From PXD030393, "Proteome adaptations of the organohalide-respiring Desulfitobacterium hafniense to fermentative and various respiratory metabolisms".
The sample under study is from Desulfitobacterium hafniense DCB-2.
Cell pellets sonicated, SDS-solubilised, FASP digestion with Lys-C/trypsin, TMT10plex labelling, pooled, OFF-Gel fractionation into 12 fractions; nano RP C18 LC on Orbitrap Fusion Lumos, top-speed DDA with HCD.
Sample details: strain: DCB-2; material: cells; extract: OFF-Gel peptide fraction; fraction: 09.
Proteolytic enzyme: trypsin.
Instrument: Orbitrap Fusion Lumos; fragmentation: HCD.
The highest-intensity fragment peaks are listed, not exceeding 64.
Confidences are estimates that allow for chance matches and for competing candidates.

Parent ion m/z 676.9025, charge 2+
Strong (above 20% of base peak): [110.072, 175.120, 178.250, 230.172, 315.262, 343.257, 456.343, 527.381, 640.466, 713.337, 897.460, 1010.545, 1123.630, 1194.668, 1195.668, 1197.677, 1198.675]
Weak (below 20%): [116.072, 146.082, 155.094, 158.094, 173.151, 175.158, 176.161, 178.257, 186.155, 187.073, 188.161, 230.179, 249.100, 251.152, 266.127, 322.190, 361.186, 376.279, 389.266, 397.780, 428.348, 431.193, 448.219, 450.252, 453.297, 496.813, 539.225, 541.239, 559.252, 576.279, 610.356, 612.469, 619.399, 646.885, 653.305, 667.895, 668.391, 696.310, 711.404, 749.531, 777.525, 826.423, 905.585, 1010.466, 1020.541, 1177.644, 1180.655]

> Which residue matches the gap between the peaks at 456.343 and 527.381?
The peaks are 71.038 apart, matching alanine (A) with residue mass 71.037.

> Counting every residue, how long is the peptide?
It contains 10 residues.

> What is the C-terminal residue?
Arginine [R].

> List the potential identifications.
1. (+229.16)-ILALHQSGER | 99%

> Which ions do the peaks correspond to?
- imm. H, 110.072
- y1-NH3, 158.094
- y1, 175.120
- internal GE, 187.073
- whole tag, 230.172
- internal LH, 251.152
- internal HQ, 266.127
- a1, 315.262
- internal ALH, 322.190
- b1, 343.257
- y3, 361.186
- b5^2+, 389.266
- a2, 428.348
- y4-NH3, 431.193
- y4, 448.219
- internal ALHQ, 450.252
- b6^2+, 453.297
- b2, 456.343
- b7^2+, 496.813
- b3, 527.381
- y5-NH3, 559.252
- y5, 576.279
- a4, 612.469
- b4, 640.466
- prec-H2O^2+, 667.895
- prec-NH3^2+, 668.391
- y6-NH3, 696.310
- y6, 713.337
- a5, 749.531
- b5, 777.525
- y7, 826.423
- y8, 897.460
- b6, 905.585
- y9, 1010.545

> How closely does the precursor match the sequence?
Referenced to the computed m/z of 676.8960, the error is +9.6 ppm.